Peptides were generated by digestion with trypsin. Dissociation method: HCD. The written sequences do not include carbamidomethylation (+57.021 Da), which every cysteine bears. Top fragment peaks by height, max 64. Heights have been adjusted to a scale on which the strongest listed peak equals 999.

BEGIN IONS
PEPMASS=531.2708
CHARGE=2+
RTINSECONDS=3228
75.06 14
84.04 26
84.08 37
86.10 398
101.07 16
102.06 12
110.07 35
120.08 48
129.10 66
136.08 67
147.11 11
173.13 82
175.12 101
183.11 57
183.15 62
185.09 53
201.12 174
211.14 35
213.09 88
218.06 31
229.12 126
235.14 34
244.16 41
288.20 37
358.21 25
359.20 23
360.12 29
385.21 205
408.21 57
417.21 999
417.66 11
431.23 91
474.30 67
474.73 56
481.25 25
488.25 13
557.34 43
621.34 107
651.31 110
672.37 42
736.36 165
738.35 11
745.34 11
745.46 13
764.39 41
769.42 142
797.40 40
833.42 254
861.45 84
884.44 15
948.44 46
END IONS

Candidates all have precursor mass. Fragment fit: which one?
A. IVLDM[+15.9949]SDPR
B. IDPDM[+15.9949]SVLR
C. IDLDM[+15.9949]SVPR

B (IDPDM[+15.9949]SVLR). Series b and y, matched ions: 3 for A, 10 for B and 6 for C.

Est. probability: 0.99
Ions assigned: y7++ at 417.21, imm. L/I at 86.10, y7 at 833.42, y7-CH4SO++ at 385.21, a2 at 201.12, y6 at 736.36, y7-CH4SO at 769.42, b2 at 229.12, y5 at 621.34, y1 at 175.12, int DP at 213.09, y4 at 474.30, y7-H2O++ at 408.21, y8++ at 474.73, int DP-CO at 185.09, y8 at 948.44, y5-CH4SO at 557.34, y6-CH4SO at 672.37, y2 at 288.20, int PDM[+15.9949] at 360.12